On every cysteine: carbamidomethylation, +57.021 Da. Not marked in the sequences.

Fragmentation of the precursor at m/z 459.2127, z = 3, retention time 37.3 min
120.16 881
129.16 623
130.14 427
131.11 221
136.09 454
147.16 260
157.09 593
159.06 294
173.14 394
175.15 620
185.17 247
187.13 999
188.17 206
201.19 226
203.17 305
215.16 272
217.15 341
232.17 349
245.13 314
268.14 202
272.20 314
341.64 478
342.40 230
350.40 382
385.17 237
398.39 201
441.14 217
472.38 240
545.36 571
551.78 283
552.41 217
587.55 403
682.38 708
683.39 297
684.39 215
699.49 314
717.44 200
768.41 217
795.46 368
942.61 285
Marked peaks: 120.16 [imm F]; 157.09 [y_1-H2O]; 175.15 [y_1]; 185.17 [b_2-H2O]; 203.17 [b_2]; 272.20 [y_2]; 341.64 [y_5^2]; 385.17 [y_3]; 398.39 [y_6^2]; 545.36 [y_4]; 551.78 [y_8^2]; 587.55 [y_9^2]; 682.38 [y_5]; 683.39 [y_5 isotope]; 795.46 [y_6]; 942.61 [y_7]
Possible identities:
  SDACFLHCLPR - confident, 99%
Mods: only the fixed ones | Molecular formula: C58H90N18O17S2 | Precursor error: -0.7 ppm | Bond coverage: 9 of 10 | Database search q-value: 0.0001 | Protein: ornithine carbamoyltransferase (A0A913WZX6) | Observed mass: 1374.616 Da

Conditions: Source species: Exaiptasia diaphana. Sample details: material: host tissue fraction (symbionts removed). Digested with trypsin. Fragmentation: HCD; instrument: Orbitrap Fusion Lumos. Fragment masses are of low resolution, good to about 0.5 m/z.